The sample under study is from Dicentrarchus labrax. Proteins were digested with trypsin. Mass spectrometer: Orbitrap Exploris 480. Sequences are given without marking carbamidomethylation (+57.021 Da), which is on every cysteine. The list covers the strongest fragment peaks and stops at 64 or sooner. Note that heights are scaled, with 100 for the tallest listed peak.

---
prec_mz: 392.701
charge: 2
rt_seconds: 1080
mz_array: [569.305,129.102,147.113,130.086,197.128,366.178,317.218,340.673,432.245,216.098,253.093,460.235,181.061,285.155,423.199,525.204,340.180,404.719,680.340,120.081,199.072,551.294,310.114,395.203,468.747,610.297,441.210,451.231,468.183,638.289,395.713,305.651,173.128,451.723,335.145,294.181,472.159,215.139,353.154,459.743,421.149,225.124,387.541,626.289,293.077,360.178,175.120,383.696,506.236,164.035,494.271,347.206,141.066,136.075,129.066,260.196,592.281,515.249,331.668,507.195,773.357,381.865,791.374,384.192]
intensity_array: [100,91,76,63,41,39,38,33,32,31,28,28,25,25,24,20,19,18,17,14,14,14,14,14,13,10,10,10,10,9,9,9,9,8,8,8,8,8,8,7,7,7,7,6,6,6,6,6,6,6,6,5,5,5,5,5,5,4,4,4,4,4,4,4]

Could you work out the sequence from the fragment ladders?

The uncharged mass of the precursor at m/z 392.701 (2+) is 783.387 Da.

y series, C-terminal residue first, counted from water plus a proton (19.018):
y1 147.113: +128.095 = K
y2 260.196: +113.083 = L/I
y3 317.218: +57.022 = G
y4 432.245: +115.027 = D
y5 569.305: +137.060 = H
What remains between the final y ion and the whole peptide (MH+)? 215.09 = possibly N + T, or Q + S (order not shown)

b series read N-terminus first; origin at a proton (1.007):
b2 216.098: +215.091 = possibly N + T, or Q + S (order not shown)
b3 353.154: +137.056 = H
b4 468.183: +115.029 = D
b5 525.204: +57.021 = G
b6 638.289: +113.085 = L/I
Delta mass, final b ion to full peptide (MH+ minus water): 128.10 = K

That gives [215.091]HDGLK; these steps do not settle the rest. Read L as L or I.

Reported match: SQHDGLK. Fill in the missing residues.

215.091 Da is SQ, whose residues add up to 215.091.
Total: 783.388 Da calculated, 783.387 Da from the precursor.

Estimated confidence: 0.98
Ion assignments:
- 147.113: y1
- 260.196: y2
- 317.218: y3
- 432.245: y4
- 569.305: y5
- 285.155: y5 2+
- 216.098: b2
- 353.154: b3
- 468.183: b4
- 525.204: b5
- 638.289: b6
- 129.102: y1-H2O
- 130.086: y1-NH3
- 551.294: y5-H2O
- 680.340: y6-NH3
- 340.180: y6-H2O 2+
- 340.673: y6-NH3 2+
- 199.072: b2-NH3
- 335.145: b3-H2O
- 507.195: b5-H2O
- 610.297: a6
- 383.696: precursor-H2O 2+
- 253.093: int HD
- 310.114: int HDG
- 423.199: int HDGL